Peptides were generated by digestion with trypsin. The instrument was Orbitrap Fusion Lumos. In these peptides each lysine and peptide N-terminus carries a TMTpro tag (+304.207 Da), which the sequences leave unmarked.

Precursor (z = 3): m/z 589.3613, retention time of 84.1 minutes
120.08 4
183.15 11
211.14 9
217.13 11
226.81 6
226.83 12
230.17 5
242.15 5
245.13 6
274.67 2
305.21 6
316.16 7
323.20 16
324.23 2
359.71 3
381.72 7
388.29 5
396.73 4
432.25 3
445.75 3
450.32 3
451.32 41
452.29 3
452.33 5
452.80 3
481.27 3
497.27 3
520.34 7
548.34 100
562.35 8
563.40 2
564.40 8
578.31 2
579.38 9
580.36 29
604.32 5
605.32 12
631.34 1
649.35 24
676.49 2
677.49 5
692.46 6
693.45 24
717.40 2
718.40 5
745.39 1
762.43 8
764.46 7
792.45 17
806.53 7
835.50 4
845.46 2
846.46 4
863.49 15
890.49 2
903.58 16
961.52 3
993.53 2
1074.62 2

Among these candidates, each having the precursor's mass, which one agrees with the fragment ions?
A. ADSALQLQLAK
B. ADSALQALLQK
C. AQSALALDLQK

It is B, ADSALQALLQK. Compare the matched b and y ions: 5 for A, 9 for B and 4 for C.

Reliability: 99%
Identified fragments: y1 (451.32) | y2 (579.38) | y3 (692.46) | b3 (578.31) | b4 (649.35) | b5 (762.43) | b6 (890.49) | b7 (961.52) | b8 (1074.62) | y2-NH3 (562.35) | b4-H2O (631.34) | intact tag (305.21)